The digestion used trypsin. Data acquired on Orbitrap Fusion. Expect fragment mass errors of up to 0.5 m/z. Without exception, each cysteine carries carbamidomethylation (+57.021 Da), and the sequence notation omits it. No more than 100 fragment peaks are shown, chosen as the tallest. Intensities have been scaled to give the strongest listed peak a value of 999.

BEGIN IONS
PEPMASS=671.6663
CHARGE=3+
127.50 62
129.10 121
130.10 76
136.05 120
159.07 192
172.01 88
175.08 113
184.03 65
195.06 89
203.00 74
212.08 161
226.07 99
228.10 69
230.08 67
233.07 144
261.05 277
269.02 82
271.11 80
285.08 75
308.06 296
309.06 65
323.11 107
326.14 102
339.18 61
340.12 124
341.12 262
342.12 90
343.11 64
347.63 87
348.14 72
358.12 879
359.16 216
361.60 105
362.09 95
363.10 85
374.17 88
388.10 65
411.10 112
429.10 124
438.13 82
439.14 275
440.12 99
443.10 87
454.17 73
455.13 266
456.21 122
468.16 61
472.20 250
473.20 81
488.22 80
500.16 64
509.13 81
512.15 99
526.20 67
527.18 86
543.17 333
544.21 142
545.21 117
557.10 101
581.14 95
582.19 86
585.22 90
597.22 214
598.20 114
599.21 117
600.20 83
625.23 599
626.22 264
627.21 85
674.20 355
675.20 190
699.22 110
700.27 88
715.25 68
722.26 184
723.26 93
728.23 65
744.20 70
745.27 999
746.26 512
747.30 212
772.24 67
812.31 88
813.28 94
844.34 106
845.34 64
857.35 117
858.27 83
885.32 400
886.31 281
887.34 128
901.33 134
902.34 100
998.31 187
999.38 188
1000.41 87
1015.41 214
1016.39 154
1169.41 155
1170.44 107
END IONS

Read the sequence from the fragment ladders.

The precursor's neutral mass is 2011.977 Da, given m/z 671.6663 and charge 3+.

y ladder from the C-terminus, baseline water + proton = 19.018:
y2 261.05: +242.03 = possibly E + L/I, or K/Q + N
y3 358.12: +97.07 = P
y4 472.20: +114.08 = N
y5 543.17: +70.97 = A
y6 674.20: +131.03 = M
y7 745.27: +71.07 = A
y8 844.34: +99.07 = V
y9 901.33: +56.99 = G
y10 1015.41: +114.08 = N
From: last y ion; to: whole peptide (MH+); difference: 997.57 = a gap of unknown composition

b fragments, read from the N-terminus, starting with one proton (1.007):
b? 308.06: +307.05 = possibly C(+57.02) + F, or C(+57.02) + M(+15.99)
b? 439.14: +131.08 = M
b? 625.23: +186.09 = W
b? 722.26: +97.03 = P
b? 885.32: +163.06 = Y
b? 998.31: +112.99 = L/I
b? 1169.41: +171.10 = possibly G + N

Putting the steps together: {307.05}MWPYLNGVAMANP{242.03}. This is not a full sequence. Each L may be isoleucine.

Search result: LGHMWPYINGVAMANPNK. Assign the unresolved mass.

LGH weighs 307.164, for the gap of 307.05.
NK weighs 242.138, for the gap of 242.03.
Total: 2011.976 Da calculated, 2011.977 Da from the precursor.

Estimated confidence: 99%
Ion assignments:
* 261.05 = y2
* 358.12 = y3
* 472.20 = y4
* 543.17 = y5
* 674.20 = y6
* 745.27 = y7
* 844.34 = y8
* 901.33 = y9
* 1015.41 = y10
* 308.06 = b3
* 439.14 = b4
* 625.23 = b5
* 722.26 = b6
* 361.60 = b6++
* 885.32 = b7
* 998.31 = b8
* 1169.41 = b10
* 585.22 = b10++
* 340.12 = y3-H2O
* 341.12 = y3-NH3
* 454.17 = y4-H2O
* 455.13 = y4-NH3
* 526.20 = y5-NH3
* 728.23 = y7-NH3
* 411.10 = a4
* 597.22 = a5
* 857.35 = a7
* 136.05 = imm(Y)
* 159.07 = imm(W)
* 359.16 = y3 isotope
* 440.12 = b4 isotope
* 473.20 = y4 isotope
* 544.21 = y5 isotope
* 626.22 = b5 isotope
* 675.20 = y6 isotope
* 723.26 = b6 isotope
* 746.26 = y7 isotope
* 845.34 = y8 isotope
* 886.31 = b7 isotope
* 1016.39 = y10 isotope
* 1170.44 = b10 isotope